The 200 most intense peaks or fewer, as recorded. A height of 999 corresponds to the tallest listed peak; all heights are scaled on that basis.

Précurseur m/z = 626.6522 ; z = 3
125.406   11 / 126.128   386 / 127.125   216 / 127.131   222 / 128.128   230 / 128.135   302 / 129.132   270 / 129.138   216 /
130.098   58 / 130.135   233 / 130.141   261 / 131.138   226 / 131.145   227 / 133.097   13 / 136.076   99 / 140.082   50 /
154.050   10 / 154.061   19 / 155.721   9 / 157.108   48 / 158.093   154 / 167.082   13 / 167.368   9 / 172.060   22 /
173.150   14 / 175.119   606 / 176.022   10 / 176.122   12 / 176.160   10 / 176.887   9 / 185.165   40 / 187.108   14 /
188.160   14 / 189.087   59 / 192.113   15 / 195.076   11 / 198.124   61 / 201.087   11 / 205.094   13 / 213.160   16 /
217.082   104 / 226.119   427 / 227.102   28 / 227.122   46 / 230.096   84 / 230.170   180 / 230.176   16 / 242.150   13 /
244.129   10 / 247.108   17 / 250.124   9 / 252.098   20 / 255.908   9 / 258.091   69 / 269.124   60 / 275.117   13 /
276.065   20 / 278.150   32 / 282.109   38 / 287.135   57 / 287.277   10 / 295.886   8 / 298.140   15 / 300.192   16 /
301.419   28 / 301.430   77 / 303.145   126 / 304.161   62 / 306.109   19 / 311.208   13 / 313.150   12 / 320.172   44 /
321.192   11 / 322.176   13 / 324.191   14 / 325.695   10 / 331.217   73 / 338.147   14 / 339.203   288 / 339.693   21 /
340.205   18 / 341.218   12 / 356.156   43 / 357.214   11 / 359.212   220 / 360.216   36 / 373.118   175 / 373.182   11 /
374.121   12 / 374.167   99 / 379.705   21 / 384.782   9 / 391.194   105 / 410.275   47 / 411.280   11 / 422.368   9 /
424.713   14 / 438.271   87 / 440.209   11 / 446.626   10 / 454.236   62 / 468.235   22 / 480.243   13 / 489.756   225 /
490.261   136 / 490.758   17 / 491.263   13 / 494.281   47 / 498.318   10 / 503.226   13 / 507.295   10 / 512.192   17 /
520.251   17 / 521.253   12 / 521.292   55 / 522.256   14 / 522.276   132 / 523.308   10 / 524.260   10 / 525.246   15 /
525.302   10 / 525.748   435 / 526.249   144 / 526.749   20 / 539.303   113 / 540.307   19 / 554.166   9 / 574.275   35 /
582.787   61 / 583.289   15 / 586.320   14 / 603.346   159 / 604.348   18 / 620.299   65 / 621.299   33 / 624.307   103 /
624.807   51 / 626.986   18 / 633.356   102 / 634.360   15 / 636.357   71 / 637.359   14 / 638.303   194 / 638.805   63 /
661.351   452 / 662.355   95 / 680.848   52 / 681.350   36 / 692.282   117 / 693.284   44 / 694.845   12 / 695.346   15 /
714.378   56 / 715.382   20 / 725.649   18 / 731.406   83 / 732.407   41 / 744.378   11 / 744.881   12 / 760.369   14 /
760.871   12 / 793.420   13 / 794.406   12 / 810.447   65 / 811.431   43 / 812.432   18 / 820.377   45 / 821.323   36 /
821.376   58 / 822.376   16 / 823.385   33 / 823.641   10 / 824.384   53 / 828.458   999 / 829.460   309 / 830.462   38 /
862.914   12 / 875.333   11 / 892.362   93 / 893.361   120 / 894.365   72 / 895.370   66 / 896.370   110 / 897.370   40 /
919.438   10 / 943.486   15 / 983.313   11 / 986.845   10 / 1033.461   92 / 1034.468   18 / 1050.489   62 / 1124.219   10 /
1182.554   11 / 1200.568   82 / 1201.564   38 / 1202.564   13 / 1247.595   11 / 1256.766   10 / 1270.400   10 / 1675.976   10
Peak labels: y1 (175.119), y2 (304.161), y3 (391.194), y5 (603.346), y6 (731.406), y7 (828.458), y8 (943.486), y10 (1200.568), y12^2+ (760.369), b1 (359.212), b2 (522.276), b3^2+ (339.693), b5^2+ (468.235), b6 (1050.489), b6^2+ (525.748), b7^2+ (574.275), b8^2+ (638.303), b9^2+ (694.845), b10^2+ (744.378), y1-H2O (157.108), y1-NH3 (158.093), y2-NH3 (287.135), y3-H2O (373.182), y3-NH3 (374.167), y5-NH3 (586.320), y6-NH3 (714.378), y7-H2O (810.447), y7-NH3 (811.431), y10-H2O (1182.554), b3-NH3 (661.351), b4-NH3^2+ (379.705), b6-NH3 (1033.461), a1 (331.217), a2 (494.281), internal LV-CO (185.165), internal VS (187.108), internal SE-CO (189.087), internal PQ-CO (198.124), internal LV (213.160), internal SE (217.082), internal PQ (226.119), internal PC(+57.02)-CO (230.096), internal QL (242.150), internal PC(+57.02) (258.091), internal C(+57.02)D (276.065), internal LVS (300.192), internal YR (320.172), internal PQL (339.203), internal QLV (341.218), internal PC(+57.02)D (373.118), internal PQLV (438.271), internal PQLVS (525.302), imm(Y) (136.076), intact tag (230.170), reporter ion (126.128), reporter ion (127.125), reporter ion (127.131), reporter ion (128.128), reporter ion (128.135), reporter ion (129.132), reporter ion (129.138), reporter ion (130.135), reporter ion (130.141), reporter ion (131.138), reporter ion (131.145), y1 iso1 (176.122), internal PQ iso1 (227.122), internal PQL iso1 (340.205), b1 iso1 (360.216), internal PC(+57.02)D iso1 (374.121), b6^2+ iso1 (526.249), b6^2+ iso2 (526.749), y5 iso1 (604.348), b8^2+ iso1 (638.805), b3-NH3 iso1 (662.355), b9^2+ iso1 (695.346), y6-NH3 iso1 (715.382), y6 iso1 (732.407), b10^2+ iso1 (744.881), y12^2+ iso1 (760.871), y7-NH3 iso1 (812.432), y7 iso1 (829.460), y7 iso2 (830.462), b6-NH3 iso1 (1034.468), y10 iso1 (1201.564), y10 iso2 (1202.564)
Candidate peptides: {"(+229.16)-EYRPC(+57.02)DPQLVSER": "99%"}
Chemical formula: C77[13C]4H129N22[15N]O26S
Explained intensity: 74%
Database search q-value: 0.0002
Species: Mus musculus
Observed mass: 1876.935 Da

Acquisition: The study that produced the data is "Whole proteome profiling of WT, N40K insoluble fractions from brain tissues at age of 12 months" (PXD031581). In terms of species, the sample is from Mus musculus. Experimental condition: run type: fraction series; material: hippocampus; time: 12 months of age; extract: RIPA-insoluble fraction (8 M urea, 2% SDS); tmt mix: wild type and N40K transgenic; fraction: 25. Digest: trypsin. Mass spectrometer Q Exactive HF, fragmentation HCD.